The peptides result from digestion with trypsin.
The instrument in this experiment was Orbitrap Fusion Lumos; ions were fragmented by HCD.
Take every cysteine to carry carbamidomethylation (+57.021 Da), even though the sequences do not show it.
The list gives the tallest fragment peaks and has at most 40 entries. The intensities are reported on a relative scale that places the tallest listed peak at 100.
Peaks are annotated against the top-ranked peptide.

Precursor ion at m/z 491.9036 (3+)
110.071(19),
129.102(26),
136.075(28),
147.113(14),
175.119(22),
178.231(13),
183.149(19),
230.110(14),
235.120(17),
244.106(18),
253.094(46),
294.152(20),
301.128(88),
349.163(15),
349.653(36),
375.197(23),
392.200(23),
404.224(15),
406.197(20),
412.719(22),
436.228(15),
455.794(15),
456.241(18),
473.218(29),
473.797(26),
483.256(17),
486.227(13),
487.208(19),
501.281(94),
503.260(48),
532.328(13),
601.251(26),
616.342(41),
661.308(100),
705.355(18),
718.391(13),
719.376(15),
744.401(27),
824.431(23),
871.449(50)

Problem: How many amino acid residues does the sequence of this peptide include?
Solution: Peptide length = 12 residues.

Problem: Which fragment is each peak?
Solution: y1 +R 175.119, y3 +AE 375.197, y4 +Q 503.260, y5 +L 616.342, y6 +Q 744.401, b4 473.218, b8^2 486.227

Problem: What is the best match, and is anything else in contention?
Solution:
#1 KCPSPCQLQAER (confidence 99%)
Probable second peptide in the scan: HDPHNPLCPGATR, charge 3, m/z 491.24; its peaks: b2 253.094, y4 404.224, b4 487.208, y5 501.281, b5 601.251, y6 661.308, y8 871.449